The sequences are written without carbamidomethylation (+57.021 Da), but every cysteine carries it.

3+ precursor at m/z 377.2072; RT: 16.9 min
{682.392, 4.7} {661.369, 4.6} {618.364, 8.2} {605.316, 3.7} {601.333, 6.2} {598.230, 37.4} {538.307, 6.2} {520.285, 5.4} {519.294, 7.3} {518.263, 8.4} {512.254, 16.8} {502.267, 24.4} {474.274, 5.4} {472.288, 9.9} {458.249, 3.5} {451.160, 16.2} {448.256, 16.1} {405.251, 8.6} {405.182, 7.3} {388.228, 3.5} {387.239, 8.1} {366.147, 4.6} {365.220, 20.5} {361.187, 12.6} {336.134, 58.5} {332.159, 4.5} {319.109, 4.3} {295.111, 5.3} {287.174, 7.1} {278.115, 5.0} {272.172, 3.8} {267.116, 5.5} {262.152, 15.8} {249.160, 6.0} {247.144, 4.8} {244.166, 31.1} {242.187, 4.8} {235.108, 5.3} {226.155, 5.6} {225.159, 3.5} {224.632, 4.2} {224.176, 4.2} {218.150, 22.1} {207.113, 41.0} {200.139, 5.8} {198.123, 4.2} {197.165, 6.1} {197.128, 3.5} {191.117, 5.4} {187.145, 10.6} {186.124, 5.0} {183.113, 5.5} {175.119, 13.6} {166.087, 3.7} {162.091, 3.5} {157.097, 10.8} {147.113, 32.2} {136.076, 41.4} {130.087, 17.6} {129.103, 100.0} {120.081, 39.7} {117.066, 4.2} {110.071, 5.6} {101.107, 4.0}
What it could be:
  KLYNVM(+15.99)FAK	firm
Mass error: -0.3 ppm
Intensity explained: 50%
Bond coverage: 7 of 8
Taxon: Homo sapiens
Residues whose order the peaks leave open: K1-L2
Labelled peaks: 129.10 (y(1)-H2O), 136.08 (imm Y), 120.08 (imm F), 147.11 (y(1)), 502.27 (b(4)-NH3), 218.15 (y(2)), 365.22 (y(3)), 130.09 (y(1)-NH3), 512.25 (y(4)), 448.26 (y(4)-CH4SO), 405.25 (b(3)), 618.36 (b(5)), 387.24 (b(3)-H2O), 519.29 (b(4)), 601.33 (b(5)-NH3), 200.14 (y(2)-H2O), 183.11 (y(3)++), 242.19 (b(2)), 366.15 (M(+15.99)FA internal), 661.37 (y(6)-CH4SO), 224.18 (b(2)-H2O), 101.11 (a(1)), 225.16 (b(2)-NH3), 388.23 (b(3)-NH3)

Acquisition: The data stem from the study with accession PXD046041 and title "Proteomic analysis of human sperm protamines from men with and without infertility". The analysed material came from Homo sapiens. The study assesses protamine isoforms and post-translational modifications in human sperm to find how they differ in infertile men with reduced sperm motility or low sperm count. Sperm from fertile normozoospermic men, infertile asthenozoospermic men and infertile oligoasthenoteratozoospermic men were analysed by top-down and bottom-up LC-MS. These bottom-up runs digest gel-isolated protamine bands with trypsin, chymotrypsin or elastase. The sample: material: sperm; extract: acid-extracted protamines, gel bands of protamine 1 and 2. Digestion protease: trypsin. Recorded on Orbitrap Fusion Lumos.